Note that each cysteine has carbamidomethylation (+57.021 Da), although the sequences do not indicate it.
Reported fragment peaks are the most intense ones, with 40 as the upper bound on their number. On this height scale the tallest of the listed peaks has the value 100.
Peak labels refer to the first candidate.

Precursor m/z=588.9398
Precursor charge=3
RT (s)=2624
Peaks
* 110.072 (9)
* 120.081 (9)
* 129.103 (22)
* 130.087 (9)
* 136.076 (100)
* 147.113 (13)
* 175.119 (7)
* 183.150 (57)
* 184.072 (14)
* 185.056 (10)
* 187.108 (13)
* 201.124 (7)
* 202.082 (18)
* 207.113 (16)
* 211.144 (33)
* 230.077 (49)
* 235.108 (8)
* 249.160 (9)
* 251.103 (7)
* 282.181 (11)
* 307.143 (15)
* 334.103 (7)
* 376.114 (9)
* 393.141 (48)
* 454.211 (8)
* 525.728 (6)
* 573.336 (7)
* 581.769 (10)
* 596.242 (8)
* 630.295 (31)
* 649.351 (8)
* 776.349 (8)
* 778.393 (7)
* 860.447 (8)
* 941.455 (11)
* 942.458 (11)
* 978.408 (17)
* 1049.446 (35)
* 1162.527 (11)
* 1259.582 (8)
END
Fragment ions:
  110.072 Imm-H
  120.081 Imm-F
  129.103 y1-H2O
  130.087 y1-NH3
  136.076 Imm-Y
  147.113 y1
  183.150 int. LP-CO
  202.082 a2
  211.144 int. LP
  230.077 b2
  282.181 int. PLA
  307.143 y2
  376.114 b3-NH3
  393.141 b3
  454.211 y3
  581.769 y10 2+
  630.295 y11 2+
  776.349 y6
  978.408 y8
  1049.446 y9
  1162.527 y10
  1259.582 y11
ID: NDYLPLASDNHAFCK (confidence 99%)
Chemical formula: C77H113N21O25S; Calculated mass: 1763.7937 Da; Backbone bonds with an ion: 10 of 14; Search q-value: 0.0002; Precursor neutral mass: 1763.798 Da; Residues whose order the peaks leave open: N1-D2, S8-D9, N10-A12

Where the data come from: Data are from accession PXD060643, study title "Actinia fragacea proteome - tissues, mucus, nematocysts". The sample material stems from Actinia fragacea. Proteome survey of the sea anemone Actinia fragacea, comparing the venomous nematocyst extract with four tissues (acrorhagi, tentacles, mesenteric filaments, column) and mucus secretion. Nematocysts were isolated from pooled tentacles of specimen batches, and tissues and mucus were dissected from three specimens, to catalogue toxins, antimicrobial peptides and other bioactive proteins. Experimental condition: extract: SDT buffer protein extract, trypsin digest. Protein digestion was performed with trypsin. Instrument = Q Exactive HF; fragmentation = HCD.